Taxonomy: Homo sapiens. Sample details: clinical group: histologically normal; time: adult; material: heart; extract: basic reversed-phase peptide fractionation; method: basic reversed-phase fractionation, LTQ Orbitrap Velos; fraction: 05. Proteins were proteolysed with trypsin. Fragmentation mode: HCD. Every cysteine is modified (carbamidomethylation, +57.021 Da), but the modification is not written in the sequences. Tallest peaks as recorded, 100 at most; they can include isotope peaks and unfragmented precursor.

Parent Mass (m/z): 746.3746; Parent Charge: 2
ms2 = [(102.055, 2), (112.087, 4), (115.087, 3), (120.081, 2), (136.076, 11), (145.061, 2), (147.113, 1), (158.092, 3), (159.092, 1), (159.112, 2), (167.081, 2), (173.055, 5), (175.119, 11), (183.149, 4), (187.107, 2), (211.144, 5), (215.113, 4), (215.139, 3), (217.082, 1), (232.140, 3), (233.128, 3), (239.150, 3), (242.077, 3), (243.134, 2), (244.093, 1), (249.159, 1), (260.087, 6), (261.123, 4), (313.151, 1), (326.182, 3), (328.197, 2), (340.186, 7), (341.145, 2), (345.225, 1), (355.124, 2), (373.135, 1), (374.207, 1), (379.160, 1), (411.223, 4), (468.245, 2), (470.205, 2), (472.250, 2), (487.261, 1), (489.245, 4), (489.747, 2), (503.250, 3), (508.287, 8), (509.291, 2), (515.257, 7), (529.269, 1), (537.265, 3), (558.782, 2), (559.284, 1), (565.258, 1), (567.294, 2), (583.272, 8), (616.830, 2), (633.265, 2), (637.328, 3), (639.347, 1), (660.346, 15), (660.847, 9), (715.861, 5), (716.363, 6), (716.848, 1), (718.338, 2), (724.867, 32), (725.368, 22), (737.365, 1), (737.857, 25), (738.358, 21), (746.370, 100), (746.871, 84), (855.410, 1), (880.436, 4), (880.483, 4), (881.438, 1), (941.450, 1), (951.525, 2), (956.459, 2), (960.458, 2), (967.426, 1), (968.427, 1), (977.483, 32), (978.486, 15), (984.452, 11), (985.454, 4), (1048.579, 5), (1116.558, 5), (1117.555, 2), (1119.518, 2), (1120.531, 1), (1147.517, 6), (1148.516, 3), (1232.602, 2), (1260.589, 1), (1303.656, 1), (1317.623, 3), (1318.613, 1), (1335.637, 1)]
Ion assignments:
| m/z | ion |
|---|---|
| 175.12 | y1 +R |
| 232.14 | y2 +G |
| 345.23 | y3 +I |
| 508.29 | y4 +Y |
| 637.33 | y5 +E |
| 880.44 | y7 +GW |
| 977.48 | y8 +P |
| 489.25 | y8^2 |
| 567.29 | y9^2 +R |
| 616.83 | y10^2 +V |
| 660.35 | y11^2 +S |
| 173.06 | b1 +[Carbamyl]-E |
| 260.09 | b2 +S |
| 515.26 | b4 +VR |
| 855.41 | b7 +PGW |
| 984.45 | b8 +E |
| 1147.52 | b9 +Y |
| 1260.59 | b10 +I |
| 1317.62 | b11 +G |
| 158.09 | y1-NH3 |
| 215.11 | y2-NH3 |
| 328.20 | y3-NH3 |
| 960.46 | y8-NH3 |
| 1116.56 | y9-NH3 |
| 558.78 | y9-NH3^2 |
| 242.08 | b2-H2O |
| 341.15 | b3-H2O |
| 967.43 | b8-NH3 |
| 565.26 | b9-H2O^2 |
| 145.06 | a1 |
| 487.26 | a4 |
| 956.46 | a8 |
| 1119.52 | a9 |
| 1232.60 | a10 |
| 737.37 | parent-H2O^2 |
| 737.86 | parent-NH3^2 |
| 746.37 | parent^2 |
| 159.11 | internal SV-CO |
| 187.11 | internal SV |
| 470.21 | internal PGWE |
| 633.27 | internal PGWEY |
| 102.06 | Imm-E |
| 112.09 | Imm-R-NH3 |
| 136.08 | Imm-Y |
| 159.09 | Imm-W |
| 489.75 | y8^2 isotope |
| 509.29 | y4 isotope |
| 559.28 | y9-NH3^2 isotope |
| 660.85 | y11^2 isotope |
| 738.36 | parent-NH3^2 isotope |
| 746.87 | parent^2 isotope |
| 881.44 | y7 isotope |
| 968.43 | b8-NH3 isotope |
| 978.49 | y8 isotope |
| 985.45 | b8 isotope |
| 1117.56 | y9-NH3 isotope |
| 1120.53 | a9 isotope |
| 1148.52 | b9 isotope |
Putative IDs:
1. [Carbamyl]-ESVRPGWEYIGR (very high)
PTMs: carbamylation on the N-terminus
Theoretical neutral mass: 1490.7266 Da
Backbone bonds with an ion: 10 of 11
From protein: Protein-cysteine N-palmitoyltransferase HHAT-like protein (HHATL, Q9HCP6)
Protein positions: 45-56
Order not fixed by the main ion series: G6-W7